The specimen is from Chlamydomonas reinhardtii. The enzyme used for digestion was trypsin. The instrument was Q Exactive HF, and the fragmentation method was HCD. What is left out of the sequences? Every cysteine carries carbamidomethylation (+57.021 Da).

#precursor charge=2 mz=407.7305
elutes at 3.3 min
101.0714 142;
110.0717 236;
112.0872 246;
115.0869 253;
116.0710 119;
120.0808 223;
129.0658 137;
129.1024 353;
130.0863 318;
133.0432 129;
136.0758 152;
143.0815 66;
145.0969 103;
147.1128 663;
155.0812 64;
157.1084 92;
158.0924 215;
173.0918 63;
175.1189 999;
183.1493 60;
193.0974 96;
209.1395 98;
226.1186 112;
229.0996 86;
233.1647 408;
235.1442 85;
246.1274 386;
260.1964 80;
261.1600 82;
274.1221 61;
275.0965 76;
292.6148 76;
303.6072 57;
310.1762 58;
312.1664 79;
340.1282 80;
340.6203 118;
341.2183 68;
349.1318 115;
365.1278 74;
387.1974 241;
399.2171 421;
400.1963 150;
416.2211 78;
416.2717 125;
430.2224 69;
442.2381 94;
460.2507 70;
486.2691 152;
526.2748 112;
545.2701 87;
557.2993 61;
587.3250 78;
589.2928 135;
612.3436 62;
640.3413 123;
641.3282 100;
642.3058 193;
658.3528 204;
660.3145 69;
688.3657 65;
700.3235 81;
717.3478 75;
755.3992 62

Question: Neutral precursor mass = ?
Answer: Mass (neutral) 813.446 Da, computed as (m/z − 1.00728) × 2.

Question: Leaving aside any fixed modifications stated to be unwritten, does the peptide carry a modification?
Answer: None to report.

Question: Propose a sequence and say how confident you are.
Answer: RLESPGR [very strong]

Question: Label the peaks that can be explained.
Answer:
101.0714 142 ?;
110.0717 236 ?;
112.0872 246 imm(R-NH3);
115.0869 253 ?;
116.0710 119 ?;
120.0808 223 ?;
129.0658 137 ?;
129.1024 353 ?;
130.0863 318 ?;
133.0432 129 ?;
136.0758 152 ?;
143.0815 66 ?;
145.0969 103 ?;
147.1128 663 ?;
155.0812 64 ?;
157.1084 92 y1-H2O;
158.0924 215 y1-NH3;
173.0918 63 ?;
175.1189 999 y1;
183.1493 60 ?;
193.0974 96 ?;
209.1395 98 ?;
226.1186 112 ?;
229.0996 86 ?;
233.1647 408 ?;
235.1442 85 ?;
246.1274 386 ?;
260.1964 80 ?;
261.1600 82 ?;
274.1221 61 ?;
275.0965 76 ?;
292.6148 76 ?;
303.6072 57 ?;
310.1762 58 ?;
312.1664 79 y3-NH3;
340.1282 80 ?;
340.6203 118 ?;
341.2183 68 ?;
349.1318 115 ?;
365.1278 74 ?;
387.1974 241 ?;
399.2171 421 parent-NH3²⁺;
400.1963 150 ?;
416.2211 78 y4;
416.2717 125 ?;
430.2224 69 ?;
442.2381 94 ?;
460.2507 70 ?;
486.2691 152 b4;
526.2748 112 ?;
545.2701 87 y5;
557.2993 61 ?;
587.3250 78 ?;
589.2928 135 ?;
612.3436 62 a6;
640.3413 123 b6;
641.3282 100 y6-NH3;
642.3058 193 ?;
658.3528 204 y6;
660.3145 69 ?;
688.3657 65 ?;
700.3235 81 ?;
717.3478 75 ?;
755.3992 62 ?

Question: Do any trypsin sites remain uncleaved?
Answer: Missed cleavage count: 1; located after R1.

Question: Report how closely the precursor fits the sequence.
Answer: Against the calculated m/z of 407.7301, the error is +0.9 ppm.